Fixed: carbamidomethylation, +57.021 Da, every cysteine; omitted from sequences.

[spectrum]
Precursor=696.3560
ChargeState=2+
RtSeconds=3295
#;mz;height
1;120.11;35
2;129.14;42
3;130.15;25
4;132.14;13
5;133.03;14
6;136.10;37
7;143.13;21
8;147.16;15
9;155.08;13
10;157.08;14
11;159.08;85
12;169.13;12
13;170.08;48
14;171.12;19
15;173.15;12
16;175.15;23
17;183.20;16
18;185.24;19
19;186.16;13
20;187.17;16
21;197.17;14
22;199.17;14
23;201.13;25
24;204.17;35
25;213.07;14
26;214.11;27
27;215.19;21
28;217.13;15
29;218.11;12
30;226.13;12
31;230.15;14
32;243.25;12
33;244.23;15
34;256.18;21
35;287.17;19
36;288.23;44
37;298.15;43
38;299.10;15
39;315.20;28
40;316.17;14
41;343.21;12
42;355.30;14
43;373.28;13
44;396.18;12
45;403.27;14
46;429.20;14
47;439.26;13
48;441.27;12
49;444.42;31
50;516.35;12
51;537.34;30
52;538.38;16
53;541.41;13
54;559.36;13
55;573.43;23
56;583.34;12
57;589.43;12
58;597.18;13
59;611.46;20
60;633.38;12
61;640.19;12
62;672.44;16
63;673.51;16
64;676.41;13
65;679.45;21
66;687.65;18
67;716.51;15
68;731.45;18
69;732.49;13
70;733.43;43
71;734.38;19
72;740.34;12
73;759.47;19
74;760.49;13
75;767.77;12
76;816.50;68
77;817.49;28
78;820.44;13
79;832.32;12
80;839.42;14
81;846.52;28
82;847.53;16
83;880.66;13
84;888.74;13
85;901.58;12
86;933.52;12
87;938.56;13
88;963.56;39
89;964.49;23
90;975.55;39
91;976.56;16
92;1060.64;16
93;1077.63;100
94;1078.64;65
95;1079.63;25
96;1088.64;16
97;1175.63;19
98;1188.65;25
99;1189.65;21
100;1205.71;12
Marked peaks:
mz,ion
175.15,y1 +R
288.23,y2 +L
444.42,y4 +GV
573.43,y5 +E
672.44,y6 +V
759.47,y7 +S
816.50,y8 +G
963.56,y9 +F
1077.63,y10 +N
1205.71,y11 +Q
315.20,b2 +WQ
429.20,b3 +N
633.38,b5 +FG
1188.65,y11-17
298.15,b2-17
559.36,b4-17
287.17,a2
687.65,parent-18^2
120.11,F immonium
817.49,y8 13C
964.49,y9 13C
1078.64,y10 13C
1189.65,y11-17 13C
First choice: WQNFGSVEGVLR
Match probability: 99%
Alternatives: none close
Molecular formula: C63H94N18O18
Calculated mass: 1390.6993 Da
Precursor error: -1.4 ppm
Share of listed intensity explained: 34%
Cleavages seen: 10 of 11
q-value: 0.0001
Source protein: VWFA domain-containing protein (A0A913YF47)
Position in protein: 196-207
Taxon: Exaiptasia diaphana

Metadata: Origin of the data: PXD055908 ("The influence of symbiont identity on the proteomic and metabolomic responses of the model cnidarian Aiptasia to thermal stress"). The sample derives from Exaiptasia diaphana. Experimental condition: material: host tissue fraction (symbionts removed). The digesting enzyme was trypsin. Note that the data were acquired on Orbitrap Fusion Lumos with HCD fragmentation. MS2 resolution: low (0.5 m/z tolerance).